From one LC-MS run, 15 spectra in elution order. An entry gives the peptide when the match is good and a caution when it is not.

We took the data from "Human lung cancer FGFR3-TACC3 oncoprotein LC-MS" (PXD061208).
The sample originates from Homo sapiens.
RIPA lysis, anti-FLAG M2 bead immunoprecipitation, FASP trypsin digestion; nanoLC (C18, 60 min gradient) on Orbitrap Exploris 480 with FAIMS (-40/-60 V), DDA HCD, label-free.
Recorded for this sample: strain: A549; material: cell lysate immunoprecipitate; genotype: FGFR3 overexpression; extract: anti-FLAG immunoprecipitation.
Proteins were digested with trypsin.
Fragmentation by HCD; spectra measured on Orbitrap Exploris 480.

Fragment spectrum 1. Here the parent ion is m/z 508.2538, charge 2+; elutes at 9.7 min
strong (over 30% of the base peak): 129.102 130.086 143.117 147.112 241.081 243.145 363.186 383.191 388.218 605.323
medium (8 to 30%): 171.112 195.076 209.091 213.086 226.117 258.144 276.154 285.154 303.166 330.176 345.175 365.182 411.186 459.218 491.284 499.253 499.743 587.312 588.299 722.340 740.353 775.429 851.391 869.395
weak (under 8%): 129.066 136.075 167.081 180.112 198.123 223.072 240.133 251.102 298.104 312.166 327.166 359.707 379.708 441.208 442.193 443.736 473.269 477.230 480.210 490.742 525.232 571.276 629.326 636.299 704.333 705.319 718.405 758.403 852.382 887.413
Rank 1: EE[-18.0106]GINKSEK - leaning; E[-18.0106]EGINKSEK - doubtful
The peaks do not settle the modification site.
Peak labels, assuming the first:
m/z 605.323: y5
m/z 129.102: y1-H2O
m/z 143.117: internal GI-CO
m/z 147.112: y1
m/z 383.191: a4
m/z 130.086: y1-NH3
m/z 363.186: y3
m/z 241.081: b2
m/z 388.218: y7 2+
m/z 243.145: internal NK
m/z 499.743: p-NH3 2+
m/z 491.284: y4
m/z 775.429: y7
m/z 588.299: y5-NH3
m/z 258.144: y2-H2O
m/z 740.353: b7
m/z 869.395: b8
m/z 499.253: p-H2O 2+
m/z 411.186: b4
m/z 213.086: a2
m/z 587.312: y5-H2O
m/z 276.154: y2
m/z 459.218: internal NKSE
m/z 722.340: b7-H2O
m/z 345.175: y3-H2O
m/z 171.112: internal GI
m/z 285.154: internal GIN
m/z 303.166: y5 2+
m/z 851.391: b8-H2O
m/z 330.176: internal NKS
m/z 473.269: y4-H2O
m/z 718.405: y6
m/z 298.104: b3
m/z 359.707: y6 2+
m/z 327.166: b6 2+
m/z 636.299: b6-NH3
m/z 758.403: y7-NH3
m/z 379.708: y7-NH3 2+
m/z 223.072: b2-H2O
m/z 525.232: b5
m/z 312.166: internal NKS-H2O
m/z 443.736: y8 2+

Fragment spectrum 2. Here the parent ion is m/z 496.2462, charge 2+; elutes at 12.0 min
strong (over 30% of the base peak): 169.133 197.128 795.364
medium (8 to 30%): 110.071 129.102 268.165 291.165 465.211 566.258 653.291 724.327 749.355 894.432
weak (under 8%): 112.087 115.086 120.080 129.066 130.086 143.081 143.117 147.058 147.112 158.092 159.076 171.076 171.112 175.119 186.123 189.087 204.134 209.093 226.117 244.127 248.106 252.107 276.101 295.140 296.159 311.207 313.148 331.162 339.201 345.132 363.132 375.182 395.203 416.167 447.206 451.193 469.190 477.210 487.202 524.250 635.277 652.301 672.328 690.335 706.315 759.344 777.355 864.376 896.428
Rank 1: PVAASTC[+71.0371]SGK - fairly confident
Peak labels:
m/z 169.133: a2
m/z 795.364: y8
m/z 197.128: b2
m/z 894.432: y9
m/z 724.327: y7
m/z 129.102: y1-H2O
m/z 653.291: y6
m/z 465.211: y4
m/z 268.165: b3
m/z 291.165: y3
m/z 566.258: y5
m/z 147.112: y1
m/z 130.086: y1-NH3
m/z 204.134: y2
m/z 777.355: y8-H2O
m/z 339.201: b4
m/z 143.081: internal AA
m/z 189.087: internal ST
m/z 171.112: internal VA
m/z 635.277: y6-H2O
m/z 115.086: internal AA-CO
m/z 186.123: y2-H2O
m/z 143.117: internal VA-CO
m/z 331.162: internal AAST
m/z 706.315: y7-H2O
m/z 276.101: internal TC[+71.0371]
m/z 159.076: internal AS
m/z 171.076: internal ST-H2O
m/z 248.106: internal TC[+71.0371]-CO
m/z 363.132: internal STC[+71.0371]
m/z 311.207: a4

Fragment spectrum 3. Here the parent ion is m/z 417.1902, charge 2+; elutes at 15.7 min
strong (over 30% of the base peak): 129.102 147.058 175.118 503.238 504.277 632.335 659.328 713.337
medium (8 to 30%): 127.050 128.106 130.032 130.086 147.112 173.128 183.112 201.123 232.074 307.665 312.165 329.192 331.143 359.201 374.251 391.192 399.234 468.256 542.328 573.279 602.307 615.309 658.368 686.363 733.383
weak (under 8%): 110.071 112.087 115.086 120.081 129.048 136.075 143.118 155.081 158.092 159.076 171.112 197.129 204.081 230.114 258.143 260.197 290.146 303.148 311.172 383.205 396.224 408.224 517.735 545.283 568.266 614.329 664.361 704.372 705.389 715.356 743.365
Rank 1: C[+71.0371]GVC[+71.0371]PGR - leaning
Peak labels:
m/z 147.058: a1
m/z 175.118: y1
m/z 503.238: y4
m/z 659.328: y6
m/z 329.192: y3
m/z 232.074: b2
m/z 331.143: b3
m/z 602.307: y5
m/z 312.165: y3-NH3
m/z 204.081: a2
m/z 112.087: immonium R-NH3
m/z 158.092: y1-NH3
m/z 303.148: a3

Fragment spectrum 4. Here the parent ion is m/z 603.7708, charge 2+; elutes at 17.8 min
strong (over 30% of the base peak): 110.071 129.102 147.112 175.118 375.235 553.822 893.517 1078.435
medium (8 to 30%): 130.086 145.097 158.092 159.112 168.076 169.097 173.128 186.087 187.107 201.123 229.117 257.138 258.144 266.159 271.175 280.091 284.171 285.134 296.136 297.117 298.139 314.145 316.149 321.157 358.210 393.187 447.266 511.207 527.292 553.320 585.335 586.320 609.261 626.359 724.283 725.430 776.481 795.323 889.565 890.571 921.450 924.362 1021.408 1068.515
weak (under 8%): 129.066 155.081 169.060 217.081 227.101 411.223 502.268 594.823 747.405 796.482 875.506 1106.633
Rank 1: KGPEADSEW[+31.9898]R - fairly confident
Peak labels:
m/z 175.118: y1
m/z 1078.435: y9
m/z 795.323: y6
m/z 298.139: internal PEA
m/z 511.207: y8 2+
m/z 169.097: b2-NH3
m/z 609.261: y4
m/z 158.092: y1-NH3
m/z 924.362: y7
m/z 1021.408: y8
m/z 724.283: y5
m/z 393.187: y2

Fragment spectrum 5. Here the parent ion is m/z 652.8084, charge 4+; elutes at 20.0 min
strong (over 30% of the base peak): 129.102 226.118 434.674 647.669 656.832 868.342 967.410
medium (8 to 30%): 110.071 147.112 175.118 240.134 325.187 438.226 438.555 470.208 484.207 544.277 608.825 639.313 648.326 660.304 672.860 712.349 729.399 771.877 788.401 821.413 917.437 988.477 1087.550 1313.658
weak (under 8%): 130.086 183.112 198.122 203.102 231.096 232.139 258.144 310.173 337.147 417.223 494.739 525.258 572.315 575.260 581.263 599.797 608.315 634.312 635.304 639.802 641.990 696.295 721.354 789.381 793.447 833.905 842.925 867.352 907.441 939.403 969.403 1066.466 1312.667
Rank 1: KGHEEN[+0.9840]GDVVTEPQVAEKNEANGR - fairly confident
Peak labels:
m/z 656.832: y12 2+
m/z 868.342: b8
m/z 434.674: b8 2+
m/z 967.410: b9
m/z 226.118: internal PQ
m/z 988.477: y9
m/z 771.877: y14 2+
m/z 484.207: b9 2+
m/z 648.326: y12-NH3 2+
m/z 1087.550: y10
m/z 660.304: y6
m/z 325.187: internal PQV
m/z 110.071: immonium H
m/z 917.437: y8
m/z 821.413: y15 2+
m/z 712.349: y13-H2O 2+
m/z 240.134: internal EK-H2O
m/z 788.401: y7
m/z 438.226: y12 3+
m/z 544.277: y10 2+
m/z 175.118: y1
m/z 231.096: internal TE
m/z 203.102: internal TE-CO
m/z 721.354: y13 2+
m/z 1312.667: y12
m/z 417.223: y4
m/z 258.144: internal EK
m/z 232.139: y2
m/z 575.260: b11-H2O 2+
m/z 599.797: y11-NH3 2+
m/z 608.315: y11 2+
m/z 696.295: b6
m/z 494.739: y9 2+
m/z 198.122: internal PQ-CO
m/z 1066.466: b10
m/z 581.263: b5

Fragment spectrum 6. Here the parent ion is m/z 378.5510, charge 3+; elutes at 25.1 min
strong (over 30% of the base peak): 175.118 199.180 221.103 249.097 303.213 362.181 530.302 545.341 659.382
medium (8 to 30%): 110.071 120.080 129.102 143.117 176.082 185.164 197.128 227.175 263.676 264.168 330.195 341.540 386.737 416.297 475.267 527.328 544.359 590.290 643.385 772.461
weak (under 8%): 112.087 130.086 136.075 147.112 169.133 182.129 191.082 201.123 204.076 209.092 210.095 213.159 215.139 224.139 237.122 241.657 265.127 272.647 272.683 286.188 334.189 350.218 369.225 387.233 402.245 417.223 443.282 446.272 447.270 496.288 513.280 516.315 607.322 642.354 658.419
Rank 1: [-18.0106]-EHLLDQLKR - leaning
Peak labels:
m/z 249.097: b2
m/z 221.103: a2
m/z 175.118: y1
m/z 199.180: internal LL-CO
m/z 362.181: b3
m/z 659.382: y5
m/z 303.213: y2
m/z 264.168: y4-NH3 2+
m/z 416.297: y3
m/z 110.071: immonium H
m/z 386.737: y6 2+
m/z 590.290: b5
m/z 544.359: y4
m/z 527.328: y4-NH3
m/z 330.195: y5 2+
m/z 227.175: internal LL
m/z 772.461: y6
m/z 475.267: b4
m/z 341.540: y8 3+
m/z 443.282: y7 2+
m/z 447.270: a4
m/z 334.189: a3
m/z 642.354: y5-NH3
m/z 272.683: y4 2+
m/z 286.188: y2-NH3
m/z 112.087: immonium R-NH3

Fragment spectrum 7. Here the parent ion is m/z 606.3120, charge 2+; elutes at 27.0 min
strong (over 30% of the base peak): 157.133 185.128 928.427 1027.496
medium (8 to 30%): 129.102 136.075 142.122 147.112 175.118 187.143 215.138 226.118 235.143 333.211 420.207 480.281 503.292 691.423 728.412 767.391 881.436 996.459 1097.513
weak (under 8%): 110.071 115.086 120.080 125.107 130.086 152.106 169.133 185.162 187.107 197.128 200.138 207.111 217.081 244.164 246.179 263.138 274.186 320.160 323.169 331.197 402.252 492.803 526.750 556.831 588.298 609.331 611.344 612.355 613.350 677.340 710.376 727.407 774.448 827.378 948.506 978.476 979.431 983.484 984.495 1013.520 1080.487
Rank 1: ALVD[-18.0106]GPC[+71.0371]TQVR - doubtful
Peak labels:
m/z 928.427: y8
m/z 1027.496: y9
m/z 157.133: a2
m/z 185.128: b2
m/z 175.118: y1
m/z 503.292: y4
m/z 677.340: y5
m/z 274.186: y2

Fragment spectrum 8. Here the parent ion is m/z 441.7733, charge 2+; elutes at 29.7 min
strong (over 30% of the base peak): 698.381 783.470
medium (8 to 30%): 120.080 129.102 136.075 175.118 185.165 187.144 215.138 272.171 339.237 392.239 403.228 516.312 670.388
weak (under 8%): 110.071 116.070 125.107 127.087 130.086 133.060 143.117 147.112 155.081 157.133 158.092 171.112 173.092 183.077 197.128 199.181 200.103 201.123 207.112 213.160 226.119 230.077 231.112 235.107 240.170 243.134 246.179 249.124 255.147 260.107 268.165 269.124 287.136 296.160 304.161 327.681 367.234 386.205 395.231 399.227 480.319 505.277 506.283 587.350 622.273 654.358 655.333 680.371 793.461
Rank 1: VIT[-18.0106]ALVER - fairly confident
Peak labels:
m/z 783.470: y7
m/z 516.312: y4
m/z 175.118: y1
m/z 392.239: y7 2+
m/z 403.228: y3
m/z 339.237: a4
m/z 185.165: a2
m/z 670.388: y6
m/z 587.350: y5
m/z 268.165: internal IT[-18.0106]A
m/z 367.234: b4
m/z 304.161: y2
m/z 386.205: y3-NH3
m/z 213.160: b2
m/z 287.136: y2-NH3
m/z 158.092: y1-NH3
m/z 480.319: b5

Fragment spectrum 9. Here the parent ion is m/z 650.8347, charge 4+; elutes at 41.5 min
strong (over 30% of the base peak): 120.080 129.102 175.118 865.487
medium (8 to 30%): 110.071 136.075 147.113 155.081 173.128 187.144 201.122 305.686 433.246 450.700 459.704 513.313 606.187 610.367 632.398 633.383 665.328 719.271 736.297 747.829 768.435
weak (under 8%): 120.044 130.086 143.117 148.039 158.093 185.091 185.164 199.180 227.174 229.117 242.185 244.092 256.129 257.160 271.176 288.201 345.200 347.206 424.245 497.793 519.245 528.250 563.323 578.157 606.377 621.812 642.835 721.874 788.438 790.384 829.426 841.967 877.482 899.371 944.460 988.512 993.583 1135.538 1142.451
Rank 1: M[+15.9949]S[-18.0106]EMELKAFGSGIDIKPGTPPIAGR - doubtful; M[+15.9949]SE[-18.0106]MELKAFGSGIDIKPGTPPIAGR - doubtful; M[+15.9949]SEME[-18.0106]LKAFGSGIDIKPGTPPIAGR - doubtful; MS[-18.0106]EM[+15.9949]ELKAFGSGIDIKPGTPPIAGR - doubtful
The peaks do not settle the modification site.
Peak labels, assuming the first:
m/z 865.487: y9
m/z 120.080: immonium F
m/z 175.118: y1
m/z 610.367: y6
m/z 747.829: b14 2+
m/z 719.271: b6
m/z 305.686: y6 2+
m/z 768.435: y8
m/z 606.187: b5
m/z 201.122: internal ID-CO
m/z 433.246: y9 2+
m/z 459.704: b8 2+
m/z 513.313: y5
m/z 450.700: b8-H2O 2+
m/z 155.081: internal PG
m/z 256.129: internal PGT
m/z 993.583: y10
m/z 841.967: y17 2+
m/z 424.245: y9-H2O 2+
m/z 242.185: internal LK
m/z 347.206: y7-H2O 2+
m/z 877.482: y18 2+
m/z 257.160: y5 2+
m/z 229.117: internal ID
m/z 158.093: y1-NH3

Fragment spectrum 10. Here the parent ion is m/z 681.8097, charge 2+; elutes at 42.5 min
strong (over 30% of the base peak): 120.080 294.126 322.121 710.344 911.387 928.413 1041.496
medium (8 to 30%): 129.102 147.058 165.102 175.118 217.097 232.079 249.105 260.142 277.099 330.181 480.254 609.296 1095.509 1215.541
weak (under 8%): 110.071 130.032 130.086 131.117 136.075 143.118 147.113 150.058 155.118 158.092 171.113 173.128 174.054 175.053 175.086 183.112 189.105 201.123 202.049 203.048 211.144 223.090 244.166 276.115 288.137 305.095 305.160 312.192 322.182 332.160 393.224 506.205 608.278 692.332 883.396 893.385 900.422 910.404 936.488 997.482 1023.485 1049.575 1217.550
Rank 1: FC[+71.0371]IW[+31.9898]TESAFR - tentative
Peak labels:
m/z 1041.496: y8
m/z 120.080: immonium F
m/z 928.413: y7
m/z 294.126: a2
m/z 710.344: y6
m/z 322.121: b2
m/z 911.387: y7-NH3
m/z 260.142: internal C[+71.0371]I-CO
m/z 480.254: y4
m/z 175.118: y1
m/z 609.296: y5
m/z 1215.541: y9
m/z 305.160: y2-NH3
m/z 393.224: y3
m/z 910.404: y7-H2O
m/z 288.137: internal C[+71.0371]I
m/z 322.182: y2
m/z 1023.485: y8-H2O
m/z 332.160: internal IW[+31.9898]
m/z 506.205: internal C[+71.0371]IW[+31.9898]
m/z 608.278: y9 2+
m/z 692.332: y6-H2O
m/z 158.092: y1-NH3

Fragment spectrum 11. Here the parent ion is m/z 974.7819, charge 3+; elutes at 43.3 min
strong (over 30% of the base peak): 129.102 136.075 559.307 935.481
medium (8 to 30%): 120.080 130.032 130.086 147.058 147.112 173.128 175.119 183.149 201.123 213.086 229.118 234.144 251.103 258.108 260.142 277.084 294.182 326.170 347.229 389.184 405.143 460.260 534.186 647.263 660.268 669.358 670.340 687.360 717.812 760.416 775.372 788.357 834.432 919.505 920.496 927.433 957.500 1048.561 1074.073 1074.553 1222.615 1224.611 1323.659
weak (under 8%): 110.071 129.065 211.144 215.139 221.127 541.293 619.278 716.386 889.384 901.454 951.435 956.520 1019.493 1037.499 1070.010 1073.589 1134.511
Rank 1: AGEM[+15.9949]ELKPFNGEDYTC[+71.0371]ITFQPDLSK as its M+2 isotope - leaning; AGEM[+15.9949]ELKPFN[+0.9840]GEDYTC[+71.0371]ITFQPDLSK as its M+1 isotope - doubtful
Either deamidation, or the instrument picked a heavier isotope.
Peak labels, assuming the first:
m/z 559.307: y5
m/z 935.481: y8
m/z 129.102: y1-H2O
m/z 136.075: immonium Y
m/z 834.432: y7
m/z 120.080: immonium F
m/z 147.112: y1
m/z 1222.615: y10
m/z 647.263: b6
m/z 201.123: internal LS
m/z 1048.561: y9
m/z 670.340: y6-NH3
m/z 234.144: y2
m/z 229.118: internal DL
m/z 347.229: y3
m/z 258.108: b3
m/z 130.086: y1-NH3
m/z 277.084: internal EM[+15.9949]
m/z 326.170: internal PDL
m/z 534.186: b5
m/z 173.128: internal LS-CO
m/z 687.360: y6
m/z 669.358: y6-H2O
m/z 717.812: b13 2+
m/z 213.086: internal PD
m/z 405.143: b4
m/z 389.184: internal TC[+71.0371]I
m/z 1323.659: y11
m/z 619.278: a6
m/z 541.293: y5-H2O
m/z 951.435: y16 2+
m/z 129.065: b2
m/z 1019.493: b9
m/z 215.139: internal IT

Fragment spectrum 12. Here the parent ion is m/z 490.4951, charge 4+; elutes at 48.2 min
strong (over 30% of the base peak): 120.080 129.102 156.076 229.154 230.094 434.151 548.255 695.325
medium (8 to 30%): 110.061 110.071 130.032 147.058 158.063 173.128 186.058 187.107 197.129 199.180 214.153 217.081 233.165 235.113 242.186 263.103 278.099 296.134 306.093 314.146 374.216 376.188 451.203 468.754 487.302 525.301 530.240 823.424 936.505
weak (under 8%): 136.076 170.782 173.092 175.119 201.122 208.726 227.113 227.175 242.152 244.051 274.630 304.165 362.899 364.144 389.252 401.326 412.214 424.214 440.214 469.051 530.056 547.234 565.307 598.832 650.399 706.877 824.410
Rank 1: C[+71.0371]MQLTDFILKFPHSAH - fairly confident
Peak labels:
m/z 120.080: immonium F
m/z 548.255: y5
m/z 156.076: y1
m/z 434.151: b3
m/z 695.325: y6
m/z 110.071: immonium H
m/z 451.203: y4
m/z 468.754: y8 2+
m/z 242.186: internal LK
m/z 147.058: a1
m/z 823.424: y7
m/z 936.505: y8
m/z 306.093: b2
m/z 314.146: y3
m/z 263.103: internal DF
m/z 199.180: internal IL-CO
m/z 530.240: y5-H2O
m/z 278.099: a2
m/z 376.188: internal DFI
m/z 217.081: internal TD
m/z 525.301: y9 2+
m/z 296.134: y3-H2O
m/z 598.832: y10 2+
m/z 227.175: internal IL
m/z 274.630: y5 2+
m/z 412.214: y7 2+
m/z 227.113: y2
m/z 547.234: b4
m/z 389.252: internal LKF

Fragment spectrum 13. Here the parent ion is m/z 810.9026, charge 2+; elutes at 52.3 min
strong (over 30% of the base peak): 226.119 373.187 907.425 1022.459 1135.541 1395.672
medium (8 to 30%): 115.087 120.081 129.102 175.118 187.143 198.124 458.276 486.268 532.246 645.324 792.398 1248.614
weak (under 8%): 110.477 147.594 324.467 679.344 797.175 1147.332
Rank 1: PQFILDDFIQNDR - confident
Peak labels:
m/z 226.119: b2
m/z 1135.541: y9
m/z 373.187: b3
m/z 1395.672: y11
m/z 1022.459: y8
m/z 907.425: y7
m/z 175.118: y1
m/z 792.398: y6
m/z 1248.614: y10
m/z 198.124: a2
m/z 120.081: immonium F
m/z 458.276: a4
m/z 532.246: y4
m/z 486.268: b4
m/z 645.324: y5

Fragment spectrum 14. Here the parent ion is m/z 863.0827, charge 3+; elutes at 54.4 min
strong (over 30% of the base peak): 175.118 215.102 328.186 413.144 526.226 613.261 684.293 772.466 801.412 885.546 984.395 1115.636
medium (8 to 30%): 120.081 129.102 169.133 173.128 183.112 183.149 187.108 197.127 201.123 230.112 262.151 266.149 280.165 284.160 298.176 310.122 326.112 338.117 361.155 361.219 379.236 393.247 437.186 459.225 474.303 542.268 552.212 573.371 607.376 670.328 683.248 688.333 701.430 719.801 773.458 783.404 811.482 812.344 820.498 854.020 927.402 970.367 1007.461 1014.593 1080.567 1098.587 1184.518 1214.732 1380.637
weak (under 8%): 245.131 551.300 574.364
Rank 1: C[+71.0371]YVDMSTVDADTVTELAQVIVSR as its M+1 isotope - fairly confident
Peak labels:
m/z 175.118: y1
m/z 1115.636: y10
m/z 772.466: y7
m/z 885.546: y8
m/z 701.430: y6
m/z 262.151: y2
m/z 361.219: y3
m/z 310.122: a2
m/z 338.117: b2
m/z 1014.593: y9
m/z 573.371: y5
m/z 474.303: y4
m/z 437.186: b3
m/z 683.248: b5
m/z 552.212: b4

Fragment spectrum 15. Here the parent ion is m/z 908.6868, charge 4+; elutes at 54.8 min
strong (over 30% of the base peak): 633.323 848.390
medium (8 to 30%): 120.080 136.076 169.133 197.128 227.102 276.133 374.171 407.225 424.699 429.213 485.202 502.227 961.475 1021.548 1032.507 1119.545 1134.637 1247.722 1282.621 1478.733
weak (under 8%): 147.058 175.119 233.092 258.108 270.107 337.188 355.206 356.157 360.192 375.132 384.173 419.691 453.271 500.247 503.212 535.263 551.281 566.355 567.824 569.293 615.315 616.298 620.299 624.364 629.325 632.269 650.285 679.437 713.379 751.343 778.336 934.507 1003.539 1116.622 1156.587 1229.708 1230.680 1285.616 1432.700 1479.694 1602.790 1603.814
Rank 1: FQSSAVM[+15.9949]ALQEAC[+71.0371]EAYLVGLFEDTNLC[+71.0371]AIHAK as its M+1 isotope - fairly confident
Peak labels:
m/z 276.133: b2
m/z 136.076: immonium Y
m/z 120.080: immonium F
m/z 429.213: y11 3+
m/z 1432.700: y12
m/z 355.206: y3
m/z 1602.790: y14
m/z 620.299: b6
m/z 713.379: y6
m/z 1156.587: y10
m/z 1285.616: y11